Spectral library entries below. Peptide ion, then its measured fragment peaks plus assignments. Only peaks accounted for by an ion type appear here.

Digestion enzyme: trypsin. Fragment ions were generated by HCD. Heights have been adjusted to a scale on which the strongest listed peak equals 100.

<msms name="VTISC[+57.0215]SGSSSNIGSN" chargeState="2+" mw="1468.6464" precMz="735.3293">
<Mz>173.128 183.113 201.123 202.082 203.066 220.092 248.070 259.103 277.114 296.197 372.187 390.198 401.240 504.240 561.268 591.274 678.304 705.322 726.325 774.345 861.377 909.389 966.418 1062.451 1080.460 1156.451 1175.533 1193.544 1250.565 1337.601 1338.604</Mz>
<RelativeIntensity>18 15 44 23 31 76 16 49 100 40 12 32 13 12 12 12 16 10 51 11 10 15 10 16 31 14 23 74 17 10 11</RelativeIntensity>
<assignment>"a2" "b2-18" "b2" "y2-18" "y2-17" "y2" "SC[+57.0215] internal" "y3-18" "y3" "b3-18" "y4-18" "y4" "b4" "y5" "b5" "y6" "y7" "b7" "p-18^2" "b8-18" "b9-18" "y10" "b10" "b11-18" "b11" "y12" "b12-18" "b12" "b13" "b14" "b14+i"</assignment>
</msms>
Estimated confidence: secure